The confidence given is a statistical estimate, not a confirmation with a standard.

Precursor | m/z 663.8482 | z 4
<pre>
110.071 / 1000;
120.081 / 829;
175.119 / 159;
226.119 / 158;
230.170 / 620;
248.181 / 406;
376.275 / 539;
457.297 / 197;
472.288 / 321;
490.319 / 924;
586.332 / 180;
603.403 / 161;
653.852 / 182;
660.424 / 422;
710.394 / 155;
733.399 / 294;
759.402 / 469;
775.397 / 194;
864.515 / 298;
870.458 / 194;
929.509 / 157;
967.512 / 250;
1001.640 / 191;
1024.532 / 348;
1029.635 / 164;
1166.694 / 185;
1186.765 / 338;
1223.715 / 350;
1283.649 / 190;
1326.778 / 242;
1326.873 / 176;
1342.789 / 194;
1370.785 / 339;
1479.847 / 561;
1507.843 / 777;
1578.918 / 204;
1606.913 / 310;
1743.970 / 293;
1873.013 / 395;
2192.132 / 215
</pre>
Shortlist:
1. [+229.1629]-GIGMGNIGPAGM[+15.9949]GMEGIGFGINK[+229.1629] (0.50)
2. [+229.1629]-GIGMGNIGPAGMGM[+15.9949]EGIGFGINK[+229.1629] (0.35)
Too few site-determining ions to place the modification firmly.
Observed mass: 2651.364 Da
Identified fragments, taking the likeliest candidate:
- 376.275: y1 +K[+229.1629]
- 490.319: y2 +N
- 603.403: y3 +I
- 660.424: y4 +G
- 864.515: y6 +GF
- 457.297: b3 +[+229.1629]-GIG
- 759.402: b6 +MGN
- 929.509: b8 +IG
- 1283.649: b12-18
- 226.119: GPA internal
- 120.081: imm(F)
- 230.170: whole tag

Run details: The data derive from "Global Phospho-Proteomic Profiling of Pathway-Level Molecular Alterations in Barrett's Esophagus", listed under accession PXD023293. The sample was sourced from Homo sapiens. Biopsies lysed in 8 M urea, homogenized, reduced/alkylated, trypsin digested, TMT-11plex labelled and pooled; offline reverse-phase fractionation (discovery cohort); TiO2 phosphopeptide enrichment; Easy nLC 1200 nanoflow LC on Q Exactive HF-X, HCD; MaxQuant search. Recorded for this sample: material: esophageal biopsy; multiplexed: Barrett's esophagus, paired adjacent normal and non-Barrett's control biopsies. The enzyme used for digestion was trypsin. Instrument for these spectra: Q Exactive HF-X. Multiply charged fragments may be listed at their singly charged m/z, since the data were charge-deconvoluted.